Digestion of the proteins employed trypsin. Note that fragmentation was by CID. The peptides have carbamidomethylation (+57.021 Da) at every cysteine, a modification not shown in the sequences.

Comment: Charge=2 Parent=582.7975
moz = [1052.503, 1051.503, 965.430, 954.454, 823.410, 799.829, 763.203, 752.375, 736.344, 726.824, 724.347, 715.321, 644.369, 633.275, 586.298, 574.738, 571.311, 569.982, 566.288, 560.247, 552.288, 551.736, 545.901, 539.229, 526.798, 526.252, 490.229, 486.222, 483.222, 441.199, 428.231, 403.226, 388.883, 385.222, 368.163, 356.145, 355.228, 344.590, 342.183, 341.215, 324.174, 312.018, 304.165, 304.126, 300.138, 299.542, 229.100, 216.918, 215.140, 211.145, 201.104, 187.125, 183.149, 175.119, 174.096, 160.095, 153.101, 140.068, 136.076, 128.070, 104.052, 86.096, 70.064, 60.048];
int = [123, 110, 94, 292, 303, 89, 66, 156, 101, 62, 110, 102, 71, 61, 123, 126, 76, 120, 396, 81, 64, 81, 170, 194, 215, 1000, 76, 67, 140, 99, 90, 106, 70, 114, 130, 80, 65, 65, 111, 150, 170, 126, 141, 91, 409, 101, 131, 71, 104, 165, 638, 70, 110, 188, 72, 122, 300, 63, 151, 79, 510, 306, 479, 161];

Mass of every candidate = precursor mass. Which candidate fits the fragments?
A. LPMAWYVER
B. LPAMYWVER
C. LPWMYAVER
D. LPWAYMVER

Option A: LPMAWYVER.

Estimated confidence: 99%
Fragment matches:
70.064  immonium P
86.096  immonium L/I
104.052  immonium M
136.076  immonium Y
175.119  y1
183.149  a2
201.104  int. PM-28
211.145  b2
229.100  int. PM
300.138  int. PMA
304.165  y2
324.174  b3-18
342.183  b3
385.222  y3-18
403.226  y3
526.252  y8^2
566.288  y4
752.375  y5
823.410  y6
954.454  y7
1051.503  y8
1052.503  y8 iso1